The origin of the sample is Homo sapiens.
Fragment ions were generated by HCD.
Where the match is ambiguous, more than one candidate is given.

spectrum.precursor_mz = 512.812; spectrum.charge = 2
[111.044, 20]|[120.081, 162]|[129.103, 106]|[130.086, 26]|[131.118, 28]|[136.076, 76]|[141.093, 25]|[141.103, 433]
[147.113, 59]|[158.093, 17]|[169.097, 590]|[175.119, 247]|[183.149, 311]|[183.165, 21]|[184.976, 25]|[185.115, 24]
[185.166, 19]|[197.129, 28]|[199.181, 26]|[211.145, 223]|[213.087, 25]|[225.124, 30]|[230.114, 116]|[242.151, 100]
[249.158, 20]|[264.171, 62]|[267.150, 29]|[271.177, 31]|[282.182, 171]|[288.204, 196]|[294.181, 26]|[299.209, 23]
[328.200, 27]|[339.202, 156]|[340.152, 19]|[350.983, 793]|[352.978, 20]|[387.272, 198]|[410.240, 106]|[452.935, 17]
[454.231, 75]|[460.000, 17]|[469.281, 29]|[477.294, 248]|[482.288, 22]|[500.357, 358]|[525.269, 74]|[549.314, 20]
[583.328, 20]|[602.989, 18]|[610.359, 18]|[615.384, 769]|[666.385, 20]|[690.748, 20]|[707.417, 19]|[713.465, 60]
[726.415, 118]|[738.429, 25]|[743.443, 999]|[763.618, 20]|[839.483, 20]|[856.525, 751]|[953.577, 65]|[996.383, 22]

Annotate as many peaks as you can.
175.119 [y1] | 288.204 [y2] | 387.272 [y3] | 500.357 [y4] | 615.384 [y5] | 743.443 [y6] | 856.525 [y7] | 953.577 [y8] | 477.294 [y8²⁺] | 169.097 [b2] | 282.182 [b3] | 410.240 [b4] | 525.269 [b5] | 158.093 [y1-NH3] | 271.177 [y2-NH3] | 726.415 [y6-NH3] | 264.171 [b3-H2O] | 141.103 [a2] | 183.149 [internal PL-CO] | 211.145 [internal PL] | 242.151 [internal LQ] | 339.202 [internal PLQ] | 454.231 [internal PLQD] | 666.385 [internal PLQDLV]

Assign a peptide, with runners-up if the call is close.
APLQDLVIR (99%)

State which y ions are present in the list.
y1, y2, y3, y4, y5, y6, y7 and y8.

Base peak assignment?
m/z: 743.443 | Ion: y6 | Description: the last 6 residues (QDLVIR), charge 1+